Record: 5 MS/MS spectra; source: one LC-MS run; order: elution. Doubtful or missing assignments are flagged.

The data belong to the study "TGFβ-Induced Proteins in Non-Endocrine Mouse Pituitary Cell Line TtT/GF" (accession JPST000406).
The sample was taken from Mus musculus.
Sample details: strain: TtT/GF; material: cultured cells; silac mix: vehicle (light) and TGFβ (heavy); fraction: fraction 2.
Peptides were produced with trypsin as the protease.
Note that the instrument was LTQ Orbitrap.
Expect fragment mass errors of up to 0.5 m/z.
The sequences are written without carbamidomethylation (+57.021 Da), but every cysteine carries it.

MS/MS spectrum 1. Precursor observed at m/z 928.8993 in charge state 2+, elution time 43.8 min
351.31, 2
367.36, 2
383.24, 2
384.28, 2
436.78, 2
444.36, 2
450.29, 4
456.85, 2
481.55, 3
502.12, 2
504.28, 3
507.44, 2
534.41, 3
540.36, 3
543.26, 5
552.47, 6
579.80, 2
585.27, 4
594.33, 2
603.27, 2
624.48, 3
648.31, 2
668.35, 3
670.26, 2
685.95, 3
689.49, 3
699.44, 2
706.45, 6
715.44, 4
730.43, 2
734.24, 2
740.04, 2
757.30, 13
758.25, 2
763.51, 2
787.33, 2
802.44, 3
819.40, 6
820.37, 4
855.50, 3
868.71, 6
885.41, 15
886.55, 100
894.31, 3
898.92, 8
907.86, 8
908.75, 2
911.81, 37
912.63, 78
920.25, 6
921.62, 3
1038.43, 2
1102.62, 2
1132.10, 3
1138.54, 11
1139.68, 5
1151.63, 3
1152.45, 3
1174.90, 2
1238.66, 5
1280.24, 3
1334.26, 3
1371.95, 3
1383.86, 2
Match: M[Oxidation]ANGGGGGGGSSGGGGGGGGGSGLR[Label:13C(6)]
Match probability: 0.60
Lower-ranked matches: CSNEEVTSMIQAGDTSK (prob. 0.15)
Another sequence also explains some of the peaks.
Neutral mass: 1855.784 Da
Matched peaks for the first candidate: 552.47 = y6, 543.26 = b7-H2O, 715.44 = b10-NH3, 534.41 = y6-H2O, 802.44 = b11-NH3, 504.28 = b6, 855.50 = y24²⁺, 1038.43 = y14, 351.31 = y3

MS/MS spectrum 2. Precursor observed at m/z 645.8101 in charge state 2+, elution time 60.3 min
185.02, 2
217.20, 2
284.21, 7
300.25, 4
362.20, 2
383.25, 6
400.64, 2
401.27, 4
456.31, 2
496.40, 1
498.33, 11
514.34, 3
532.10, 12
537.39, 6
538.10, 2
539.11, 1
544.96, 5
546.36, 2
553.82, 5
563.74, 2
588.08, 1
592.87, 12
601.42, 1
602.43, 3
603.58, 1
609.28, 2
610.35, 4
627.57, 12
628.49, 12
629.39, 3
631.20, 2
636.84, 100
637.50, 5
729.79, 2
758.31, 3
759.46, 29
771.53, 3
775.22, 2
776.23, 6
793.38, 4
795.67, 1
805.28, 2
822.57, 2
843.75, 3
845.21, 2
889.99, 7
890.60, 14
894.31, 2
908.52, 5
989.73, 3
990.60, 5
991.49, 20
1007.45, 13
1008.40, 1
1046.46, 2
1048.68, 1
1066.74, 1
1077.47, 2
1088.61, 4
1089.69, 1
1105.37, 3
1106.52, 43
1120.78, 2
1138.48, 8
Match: ALDTMNFDVMK[Label:13C(6)]
Match probability: 0.99
Lower-ranked matches: none
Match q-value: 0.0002; Neutral mass: 1289.606 Da
Matched peaks: 636.84 = parent-H2O²⁺, 1106.52 = y9, 759.46 = y6, 991.49 = y8, 890.60 = y7, 1007.45 = b9, 532.10 = b5, 498.33 = y4, 1138.48 = b10, 284.21 = y2, 553.82 = y9²⁺, 908.52 = b8, 1088.61 = y9-H2O, 793.38 = b7, 300.25 = b3, 401.27 = b4, 610.35 = y10²⁺, 514.34 = b5-H2O, 1008.40 = b9 isotope, 1089.69 = y9-H2O isotope

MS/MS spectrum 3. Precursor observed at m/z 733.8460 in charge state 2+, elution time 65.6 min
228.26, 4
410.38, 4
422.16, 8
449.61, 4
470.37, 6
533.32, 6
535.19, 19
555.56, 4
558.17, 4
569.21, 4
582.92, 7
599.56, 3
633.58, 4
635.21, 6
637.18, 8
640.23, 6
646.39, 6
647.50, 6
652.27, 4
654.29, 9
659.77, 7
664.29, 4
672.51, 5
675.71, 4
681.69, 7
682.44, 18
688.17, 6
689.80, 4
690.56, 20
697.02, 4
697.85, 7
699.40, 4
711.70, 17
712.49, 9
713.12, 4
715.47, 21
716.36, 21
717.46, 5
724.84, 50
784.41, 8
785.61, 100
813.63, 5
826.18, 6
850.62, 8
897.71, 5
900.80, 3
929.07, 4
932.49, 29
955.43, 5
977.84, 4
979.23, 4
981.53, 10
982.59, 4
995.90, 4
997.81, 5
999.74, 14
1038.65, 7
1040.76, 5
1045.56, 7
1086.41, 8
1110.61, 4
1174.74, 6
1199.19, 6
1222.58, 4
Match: YEELFPAFSDSR[Label:13C(6)]
Match probability: 0.99
Lower-ranked matches: none
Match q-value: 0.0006; Neutral mass: 1465.677 Da
Matched peaks: 785.61 = y7, 724.84 = parent-H2O²⁺, 932.49 = y8, 535.19 = b4, 682.44 = b5, 654.29 = a5, 850.62 = b7, 422.16 = b3, 1045.56 = y9, 470.37 = y4, 1174.74 = y10, 664.29 = b5-H2O

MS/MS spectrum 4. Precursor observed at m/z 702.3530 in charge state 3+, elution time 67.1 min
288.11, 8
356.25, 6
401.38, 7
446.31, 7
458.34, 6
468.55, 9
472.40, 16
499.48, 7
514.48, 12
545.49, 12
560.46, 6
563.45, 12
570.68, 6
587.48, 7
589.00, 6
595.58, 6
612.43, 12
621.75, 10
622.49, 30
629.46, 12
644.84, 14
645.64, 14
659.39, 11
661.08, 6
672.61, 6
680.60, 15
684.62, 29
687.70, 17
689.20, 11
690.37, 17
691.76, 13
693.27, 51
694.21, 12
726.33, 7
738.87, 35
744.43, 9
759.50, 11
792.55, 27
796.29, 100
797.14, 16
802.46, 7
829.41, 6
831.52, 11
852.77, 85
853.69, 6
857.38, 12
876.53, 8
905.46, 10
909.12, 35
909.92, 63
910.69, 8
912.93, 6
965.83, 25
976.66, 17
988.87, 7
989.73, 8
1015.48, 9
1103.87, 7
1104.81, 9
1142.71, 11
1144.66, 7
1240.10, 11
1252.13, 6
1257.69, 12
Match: SSILLDVK[Label:13C(6)]PWDDETDMTK[Label:13C(6)]
Match probability: 0.90
Lower-ranked matches: none
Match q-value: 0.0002; Neutral mass: 2104.037 Da
Matched peaks: 796.29 = y13²⁺, 852.77 = y14²⁺, 909.92 = y15²⁺, 738.87 = y12²⁺, 965.83 = y16²⁺, 514.48 = b5, 629.46 = b6, 689.20 = y11²⁺, 288.11 = b3, 401.38 = b4

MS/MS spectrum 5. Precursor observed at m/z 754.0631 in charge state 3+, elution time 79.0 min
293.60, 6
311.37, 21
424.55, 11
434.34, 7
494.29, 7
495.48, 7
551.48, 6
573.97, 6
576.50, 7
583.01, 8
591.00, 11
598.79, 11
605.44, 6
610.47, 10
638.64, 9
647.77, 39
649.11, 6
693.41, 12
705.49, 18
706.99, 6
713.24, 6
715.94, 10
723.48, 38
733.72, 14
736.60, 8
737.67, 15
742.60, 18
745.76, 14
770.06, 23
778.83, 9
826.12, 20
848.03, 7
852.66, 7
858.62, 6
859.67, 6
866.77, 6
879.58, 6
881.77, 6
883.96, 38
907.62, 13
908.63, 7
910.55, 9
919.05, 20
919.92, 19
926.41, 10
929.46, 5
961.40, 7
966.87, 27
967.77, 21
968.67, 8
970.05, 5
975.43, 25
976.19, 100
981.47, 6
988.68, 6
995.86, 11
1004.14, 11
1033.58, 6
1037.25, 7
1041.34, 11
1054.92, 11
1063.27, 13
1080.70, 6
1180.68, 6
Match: VAEEHAPSIVFIDEIDAIGTK[Label:13C(6)]
Match probability: 0.99
Lower-ranked matches: none
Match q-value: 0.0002; Neutral mass: 2259.167 Da
Matched peaks: 647.77 = b12²⁺, 723.48 = y7, 966.87 = b18-H2O²⁺, 975.43 = b18²⁺, 311.37 = y3, 826.12 = b15²⁺, 919.05 = b17²⁺, 907.62 = y17-H2O²⁺, 591.00 = b11²⁺, 1004.14 = b19²⁺, 1054.92 = b20²⁺, 424.55 = y4, 610.47 = y6, 638.64 = b12-H2O²⁺, 495.48 = y5, 848.03 = y16²⁺, 852.66 = y8, 1033.58 = b10, 1180.68 = b11, 981.47 = y18²⁺, 1080.70 = y10